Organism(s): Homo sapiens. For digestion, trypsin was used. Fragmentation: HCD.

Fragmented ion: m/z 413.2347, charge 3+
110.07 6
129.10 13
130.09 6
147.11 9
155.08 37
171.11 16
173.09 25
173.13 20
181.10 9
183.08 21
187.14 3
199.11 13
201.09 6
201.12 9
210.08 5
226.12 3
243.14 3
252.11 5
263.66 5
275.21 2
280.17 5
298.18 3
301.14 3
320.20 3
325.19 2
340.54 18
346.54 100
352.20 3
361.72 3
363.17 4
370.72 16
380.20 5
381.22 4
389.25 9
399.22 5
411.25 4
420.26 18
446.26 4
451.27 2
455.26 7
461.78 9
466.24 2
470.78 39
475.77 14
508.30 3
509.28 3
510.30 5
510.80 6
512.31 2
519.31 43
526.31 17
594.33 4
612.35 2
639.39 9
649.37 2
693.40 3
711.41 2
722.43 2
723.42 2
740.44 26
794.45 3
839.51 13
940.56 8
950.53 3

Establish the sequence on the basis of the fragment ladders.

From precursor m/z 413.2347 and charge 3+, the neutral mass comes to 1236.682 Da.

Here is the y series, read from the C-terminus and starting from water plus a proton (19.018):
y1 147.11: +128.09 = K
y2 275.21: +128.10 = K
y3 389.25: +114.04 = N
y4 526.31: +137.06 = H
y5 639.39: +113.08 = L/I
y6 740.44: +101.05 = T
y7 839.51: +99.07 = V
y8 940.56: +101.05 = T
Difference between MH+ and the last y ion: 297.13 = an unassigned stretch

That gives [gap 297.13]TVTLHNKK; these steps do not settle the rest. Any L could be I.

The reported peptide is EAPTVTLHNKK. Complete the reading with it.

- EAP: calculated 297.132, observed 297.13
Peptide mass: 1236.683 Da (calculated).

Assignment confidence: 99%
Fragment ions: {"147.11": "y1", "275.21": "y2", "389.25": "y3", "526.31": "y4", "263.66": "y4++", "639.39": "y5", "320.20": "y5++", "740.44": "y6", "370.72": "y6++", "839.51": "y7", "420.26": "y7++", "940.56": "y8", "470.78": "y8++", "519.31": "y9++", "346.54": "y9+++", "201.09": "b2", "129.10": "y1-H2O", "130.09": "y1-NH3", "508.30": "y4-H2O", "509.28": "y4-NH3", "722.43": "y6-H2O", "361.72": "y6-H2O++", "411.25": "y7-H2O++", "461.78": "y8-H2O++", "510.30": "y9-H2O++", "183.08": "b2-H2O", "173.09": "a2", "171.11": "internal PT-CO", "173.13": "internal TV-CO", "181.10": "internal PT-H2O", "199.11": "internal PT", "201.12": "internal TV", "243.14": "internal NK", "252.11": "internal HN", "280.17": "internal PTV-H2O", "298.18": "internal PTV", "352.20": "internal TLH", "380.20": "internal HNK", "399.22": "internal PTVT", "451.27": "internal VTLH", "466.24": "internal TLHN", "512.31": "internal PTVTL", "649.37": "internal PTVTLH", "110.07": "immonium H", "510.80": "y9-H2O++ 13C"}